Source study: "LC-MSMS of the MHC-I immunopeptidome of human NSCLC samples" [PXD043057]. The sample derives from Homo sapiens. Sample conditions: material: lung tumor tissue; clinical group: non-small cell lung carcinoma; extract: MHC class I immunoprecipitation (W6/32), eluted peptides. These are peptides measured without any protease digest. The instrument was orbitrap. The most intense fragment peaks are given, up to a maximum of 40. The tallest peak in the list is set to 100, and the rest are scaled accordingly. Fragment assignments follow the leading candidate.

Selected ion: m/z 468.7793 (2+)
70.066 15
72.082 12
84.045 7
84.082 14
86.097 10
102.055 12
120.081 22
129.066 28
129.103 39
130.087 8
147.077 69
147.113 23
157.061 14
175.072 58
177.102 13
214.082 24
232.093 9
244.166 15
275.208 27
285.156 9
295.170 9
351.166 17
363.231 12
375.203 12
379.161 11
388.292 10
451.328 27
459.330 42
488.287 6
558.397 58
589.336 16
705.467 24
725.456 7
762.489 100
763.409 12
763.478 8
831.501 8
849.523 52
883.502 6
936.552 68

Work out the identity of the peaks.
147.113 (y1 +K) | 275.208 (y2 +K) | 388.292 (y3 +I) | 459.330 (y4 +A) | 558.397 (y5 +V) | 705.467 (y6 +F) | 762.489 (y7 +G) | 849.523 (y8 +S) | 175.072 (b2 +SS) | 232.093 (b3 +G) | 379.161 (b4 +F) | 129.103 (y1-18) | 130.087 (y1-17) | 157.061 (b2-18) | 214.082 (b3-18) | 147.077 (a2) | 351.166 (a4) | 936.552 (p) | 375.203 (internal-GFVA) | 72.082 (imm V) | 84.082 (imm K-17) | 86.097 (imm L/I) | 120.081 (imm F)

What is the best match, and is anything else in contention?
{"SSGFVAIKK": 0.99}

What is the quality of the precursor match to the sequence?
The mass error is 0.0 ppm, as the calculated m/z is 468.7793.

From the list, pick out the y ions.
y1, y2, y3, y4, y5, y6, y7 and y8.

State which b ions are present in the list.
b2, b3 and b4.

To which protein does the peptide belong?
SH3 domain-binding glutamic acid-rich-like protein 2 (SH3BGRL2, Q9UJC5), residues 10 to 18.